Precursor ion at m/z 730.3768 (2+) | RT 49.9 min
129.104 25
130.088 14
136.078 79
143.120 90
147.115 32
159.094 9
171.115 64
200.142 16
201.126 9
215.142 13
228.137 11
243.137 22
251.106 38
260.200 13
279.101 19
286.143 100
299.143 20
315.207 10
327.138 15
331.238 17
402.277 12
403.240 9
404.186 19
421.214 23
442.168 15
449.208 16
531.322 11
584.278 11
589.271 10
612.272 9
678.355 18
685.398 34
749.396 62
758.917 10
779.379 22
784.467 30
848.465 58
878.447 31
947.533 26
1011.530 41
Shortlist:
1. GLDYYVAM(+15.99)EAALK, probability 90%
Modifications: oxidation on M8 | Formula: C66H102N14O21S | Calculated monoisotopic mass: 1458.7065 Da | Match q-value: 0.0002 | Source protein: Glutamine--fructose-6-phosphate aminotransferase [isomerizing] (glmS, A0AAW9JYT9) | Taxon: Carnobacterium maltaromaticum | Precursor neutral mass: 1458.739 Da | Order taken from the database: G1-L2
Fragment matches: 129.104: y1-H2O, 130.088: y1-NH3, 136.078: Y immonium, 143.120: a2, 147.115: y1, 171.115: b2, 251.106: int DY-CO, 260.200: y2, 279.101: int DY, 286.143: b3, 299.143: int YY-CO, 327.138: int YY, 331.238: y3, 402.277: y4, 421.214: a4, 442.168: int DYY, 449.208: b4, 531.322: y5, 584.278: a5, 612.272: b5, 678.355: y6, 685.398: y7-CH4SO, 749.396: y7, 784.467: y8-CH4SO, 848.465: y8, 947.533: y9-CH4SO, 1011.530: y9

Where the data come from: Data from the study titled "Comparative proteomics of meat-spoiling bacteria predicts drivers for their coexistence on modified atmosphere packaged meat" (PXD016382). Conditions of this sample: material: bacterial cells; medium: meat simulation medium; time: exponential growth phase. The sample was digested using trypsin. Fragment spectra were generated by HCD and measured on Q Exactive HF-X.